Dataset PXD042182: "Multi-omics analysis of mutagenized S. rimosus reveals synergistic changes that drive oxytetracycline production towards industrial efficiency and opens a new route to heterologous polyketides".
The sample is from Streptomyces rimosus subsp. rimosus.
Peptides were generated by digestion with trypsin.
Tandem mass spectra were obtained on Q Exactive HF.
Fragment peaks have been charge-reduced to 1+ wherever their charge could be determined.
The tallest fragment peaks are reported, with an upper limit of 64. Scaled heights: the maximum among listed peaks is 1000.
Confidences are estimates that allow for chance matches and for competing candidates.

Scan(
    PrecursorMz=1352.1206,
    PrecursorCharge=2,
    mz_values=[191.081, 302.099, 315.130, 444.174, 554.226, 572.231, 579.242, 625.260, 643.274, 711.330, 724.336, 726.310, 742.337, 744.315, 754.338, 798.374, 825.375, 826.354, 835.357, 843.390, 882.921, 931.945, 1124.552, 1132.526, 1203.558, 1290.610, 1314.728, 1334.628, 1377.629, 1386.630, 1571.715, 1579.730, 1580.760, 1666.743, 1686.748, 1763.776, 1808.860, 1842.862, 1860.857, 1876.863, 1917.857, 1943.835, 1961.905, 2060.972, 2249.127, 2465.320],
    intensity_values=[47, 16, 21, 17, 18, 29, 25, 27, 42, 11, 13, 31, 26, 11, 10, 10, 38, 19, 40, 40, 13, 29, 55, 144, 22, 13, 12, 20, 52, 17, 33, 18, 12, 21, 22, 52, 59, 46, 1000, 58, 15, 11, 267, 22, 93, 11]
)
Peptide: AAGEDQAVTPPSTTSSAPTVNAASSDDR - 0.98
Modifications: none
Molecular formula: C108H175N33O48
Explained intensity: 79%
Cleavages seen: 14 of 27
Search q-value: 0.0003
Species: Streptomyces rimosus
Labelled peaks: internal-GED at 302.099, internal-DQA at 315.130, b5 at 444.174, b6-H2O at 554.226, b6 at 572.231, y5 at 579.242, b7-H2O at 625.260, b7 at 643.274, b8-H2O at 724.336, b8 at 742.337, b9-H2O at 825.375, b9-NH3 at 826.354, y8 at 835.357, b9 at 843.390, y11 at 1132.526, y12 at 1203.558, y13 at 1290.610, y14 at 1377.629, b17 at 1571.715, y16 at 1579.730, y17 at 1666.743, y18 at 1763.776, y19-H2O at 1842.862, y19 at 1860.857, y20 at 1961.905, y21 at 2060.972